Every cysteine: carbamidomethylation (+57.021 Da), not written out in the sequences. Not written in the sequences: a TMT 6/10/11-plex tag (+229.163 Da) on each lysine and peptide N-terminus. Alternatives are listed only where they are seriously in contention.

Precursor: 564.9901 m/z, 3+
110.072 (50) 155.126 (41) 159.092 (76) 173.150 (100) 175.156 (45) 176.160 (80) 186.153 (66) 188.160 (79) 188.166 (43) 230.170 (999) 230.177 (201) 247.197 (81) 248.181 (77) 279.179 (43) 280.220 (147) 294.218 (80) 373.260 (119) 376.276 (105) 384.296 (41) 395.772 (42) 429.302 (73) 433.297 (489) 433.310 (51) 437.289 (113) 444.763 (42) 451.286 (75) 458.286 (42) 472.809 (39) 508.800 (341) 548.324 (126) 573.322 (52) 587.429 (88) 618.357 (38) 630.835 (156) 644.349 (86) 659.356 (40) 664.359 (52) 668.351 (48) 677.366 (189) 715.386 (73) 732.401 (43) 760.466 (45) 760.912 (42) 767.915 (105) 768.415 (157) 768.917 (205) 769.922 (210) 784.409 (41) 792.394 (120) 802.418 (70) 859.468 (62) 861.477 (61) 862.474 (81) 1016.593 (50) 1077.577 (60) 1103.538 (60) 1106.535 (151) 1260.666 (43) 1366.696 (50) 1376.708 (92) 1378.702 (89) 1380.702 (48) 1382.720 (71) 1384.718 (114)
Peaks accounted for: 376.276 = y1 | 433.297 = y2 | 548.324 = y3 | 677.366 = y4 | 792.394 = y5 | 1106.535 = y7 | 587.429 = b1 | 294.218 = b1^2 | 451.286 = b3^2 | 1016.593 = b4 | 508.800 = b4^2 | 573.322 = b5^2 | 1260.666 = b6 | 630.835 = b6^2 | 659.356 = y4-H2O | 159.092 = imm W | 230.170 = whole tag
Candidate sequences:
#1 KWQDEDGK (confident, 99%)
PTMs: only the fixed ones
Chemical formula: C67[13C]12H124N15[15N]3O22
Calculated mass: 1691.9451 Da
Error: +2.0 ppm
Explained intensity: 47%
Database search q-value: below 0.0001
Organism: Homo sapiens

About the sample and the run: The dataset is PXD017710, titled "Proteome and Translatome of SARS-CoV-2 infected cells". Sample: Homo sapiens. The digesting enzyme was trypsin. Recorded with HCD fragmentation (instrument: Q Exactive HF).